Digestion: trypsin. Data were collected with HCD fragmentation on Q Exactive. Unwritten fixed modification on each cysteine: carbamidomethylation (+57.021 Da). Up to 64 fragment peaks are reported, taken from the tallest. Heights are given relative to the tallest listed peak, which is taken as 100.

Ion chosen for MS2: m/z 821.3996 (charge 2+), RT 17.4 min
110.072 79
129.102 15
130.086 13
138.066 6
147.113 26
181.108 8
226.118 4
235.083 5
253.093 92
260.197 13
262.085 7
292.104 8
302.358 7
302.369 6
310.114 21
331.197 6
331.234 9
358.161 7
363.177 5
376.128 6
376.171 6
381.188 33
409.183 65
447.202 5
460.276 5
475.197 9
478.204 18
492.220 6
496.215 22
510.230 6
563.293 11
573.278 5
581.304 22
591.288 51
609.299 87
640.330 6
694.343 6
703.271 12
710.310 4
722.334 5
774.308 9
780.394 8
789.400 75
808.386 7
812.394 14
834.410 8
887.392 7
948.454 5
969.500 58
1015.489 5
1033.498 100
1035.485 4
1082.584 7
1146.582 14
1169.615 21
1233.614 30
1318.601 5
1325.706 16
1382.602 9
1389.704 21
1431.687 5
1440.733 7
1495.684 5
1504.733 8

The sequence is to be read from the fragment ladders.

For precursor m/z 821.3996 and charge 2+: neutral mass 1640.785 Da.

y ladder as read from the C-terminus, with water plus a proton (19.018) as the base:
y1 147.113: +128.095 = K
y2 260.197: +113.084 = L/I
y3 331.234: +71.037 = A
y4 460.276: +129.042 = E
y6 694.343: +234.067 = a gap that could be M(+15.99) + S
y7 808.386: +114.043 = N
y9 1033.498: +225.112 = a gap that could be P + Q
y10 1146.582: +113.084 = L/I
y11 1233.614: +87.032 = S
y(n) 1389.704: +156.090 = a gap that could be R, or G + V
y(n) 1504.733: +115.029 = D
The whole peptide (MH+) lies 137.06 above the last y ion, matching H

b-ion series, N-terminus onward, starting at 1.007 (a proton):
b2 253.093: +252.086 = a gap that could be D + H
b3 310.114: +57.021 = G
b4 409.183: +99.069 = V
b5 496.215: +87.032 = S
b6 609.299: +113.084 = L/I
b8 834.410: +225.111 = a gap that could be P + Q
b9 948.454: +114.044 = N
b10 1035.485: +87.031 = S
b(n) 1382.602: +347.117 = an unassigned stretch
b(n) 1495.684: +113.082 = L/I
From the final b ion to the whole peptide (MH+ minus water): 128.10 = K

Between the cleavages of b 1035.485 and y 460.276, by the precursor mass: 147.04 = M(+15.99)

What the steps support is HDGVSL<gap 225.111>NSM[+15.9949]EALK; they leave the rest open. Any L could be I.

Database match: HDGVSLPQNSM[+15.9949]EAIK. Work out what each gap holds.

225.111 = PQ (calculated 225.111)
The peptide's calculated mass is 1640.783 Da.

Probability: 99%
Peaks accounted for:
110.072,immonium H
129.102,y1-H2O
130.086,y1-NH3
147.113,y1
226.118,internal-PQ
235.083,b2-H2O
253.093,b2
260.197,y2
292.104,b3-H2O
310.114,b3
331.234,y3
381.188,a4
409.183,b4
460.276,y4
478.204,b5-H2O
496.215,b5
581.304,a6
591.288,b6-H2O
609.299,b6
694.343,y6
703.271,internal-PQNSM[+15.9949]E
789.400,parent-CH4SO++
808.386,y7
812.394,parent-H2O++
834.410,b8
948.454,b9
969.500,y9-CH4SO
1015.489,y9-H2O
1033.498,y9
1035.485,b10
1082.584,y10-CH4SO
1146.582,y10
1169.615,y11-CH4SO
1233.614,y11
1318.601,b13-CH4SO
1325.706,y13-CH4SO
1382.602,b13
1389.704,y13
1431.687,b14-CH4SO
1440.733,y14-CH4SO
1495.684,b14
1504.733,y14